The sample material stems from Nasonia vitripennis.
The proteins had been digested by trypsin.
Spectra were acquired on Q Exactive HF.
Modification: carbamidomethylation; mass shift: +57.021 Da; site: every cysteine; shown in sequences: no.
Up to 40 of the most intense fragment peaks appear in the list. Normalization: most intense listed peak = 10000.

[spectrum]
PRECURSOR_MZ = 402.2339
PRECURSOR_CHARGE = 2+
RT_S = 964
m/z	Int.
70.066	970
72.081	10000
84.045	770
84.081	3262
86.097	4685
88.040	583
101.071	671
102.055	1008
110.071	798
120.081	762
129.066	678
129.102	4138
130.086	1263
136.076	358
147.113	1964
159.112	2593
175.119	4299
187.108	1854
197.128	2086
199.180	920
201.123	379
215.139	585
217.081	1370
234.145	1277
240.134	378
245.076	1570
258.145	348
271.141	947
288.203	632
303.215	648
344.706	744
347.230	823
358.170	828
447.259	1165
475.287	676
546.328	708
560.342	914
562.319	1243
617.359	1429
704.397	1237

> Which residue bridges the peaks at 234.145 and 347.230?
It works out to 113.085, which fits leucine or isoleucine (L/I) (residue mass 113.084).

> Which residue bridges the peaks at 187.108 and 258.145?
A gap of 71.037 fits alanine (A), residue mass 71.037.

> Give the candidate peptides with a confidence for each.
  VSAAQISK (confidence 0.99)

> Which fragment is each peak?
72.08 imm(V) | 84.05 imm(Q-NH3) | 84.08 imm(K-NH3) | 86.10 imm(L/I) | 101.07 imm(Q) | 129.10 y1-H2O | 130.09 y1-NH3 | 147.11 y1 | 159.11 a2 | 187.11 b2 | 201.12 int IS | 234.15 y2 | 240.13 b3-H2O | 258.15 b3 | 271.14 int AAQ | 347.23 y3 | 358.17 int SAAQ | 475.29 y4 | 546.33 y5 | 617.36 y6 | 704.40 y7

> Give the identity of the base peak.
That's imm(V) at m/z 72.081, in other words the immonium ion of valine.

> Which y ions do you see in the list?
y1, y2, y3, y4, y5, y6 and y7.

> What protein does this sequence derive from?
Proteasome inhibitor PI31 subunit (100122261, A0A7M7G7Z4), residues 18 to 25.